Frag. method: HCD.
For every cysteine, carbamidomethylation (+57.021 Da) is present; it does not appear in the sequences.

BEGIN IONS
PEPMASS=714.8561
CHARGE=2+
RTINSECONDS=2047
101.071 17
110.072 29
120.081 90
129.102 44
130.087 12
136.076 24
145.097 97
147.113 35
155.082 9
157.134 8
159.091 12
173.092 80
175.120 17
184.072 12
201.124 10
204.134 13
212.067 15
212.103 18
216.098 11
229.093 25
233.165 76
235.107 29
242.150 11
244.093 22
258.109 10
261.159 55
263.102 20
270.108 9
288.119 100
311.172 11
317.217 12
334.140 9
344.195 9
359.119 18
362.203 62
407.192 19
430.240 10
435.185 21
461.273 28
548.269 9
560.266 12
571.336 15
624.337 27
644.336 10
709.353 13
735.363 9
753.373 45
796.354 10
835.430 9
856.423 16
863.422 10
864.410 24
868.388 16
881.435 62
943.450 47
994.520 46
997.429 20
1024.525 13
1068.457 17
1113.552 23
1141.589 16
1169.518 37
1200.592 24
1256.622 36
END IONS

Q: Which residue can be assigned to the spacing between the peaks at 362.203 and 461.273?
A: Observed difference: 99.070. Matching residue: valine (V). Residue mass: 99.068.

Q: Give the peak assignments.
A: 288.12 (b3); 145.10 (a2); 120.08 (F immonium); 173.09 (b2); 362.20 (y3); 881.44 (y7); 261.16 (y2); 994.52 (y8); 753.37 (y6); 129.10 (y1-H2O); 1256.62 (y10); 147.11 (y1); 235.11 (DF-CO internal); 461.27 (y4); 624.34 (y5); 136.08 (Y immonium); 864.41 (y7-NH3); 435.19 (b4); 263.10 (DF internal); 407.19 (a4); 101.07 (Q immonium); 1141.59 (y9); 130.09 (y1-NH3); 216.10 (TN internal); 242.15 (LQ internal); 201.12 (VT internal); 863.42 (y7-H2O); 258.11 (QE internal); 735.36 (y6-H2O); 344.20 (y3-H2O); 270.11 (b3-H2O); 334.14 (ADF internal); 155.08 (b2-H2O); 548.27 (b5)

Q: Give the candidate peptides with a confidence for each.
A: TADFLQEYVTNK (0.99)
Likely co-fragmented peptide: NNSGLSFEELYR (2+, m/z 714.84): 175.12 (y1); 229.09 (b2); 709.35 (y5); 856.42 (y6); 943.45 (y7); 1113.55 (y9); 1200.59 (y10)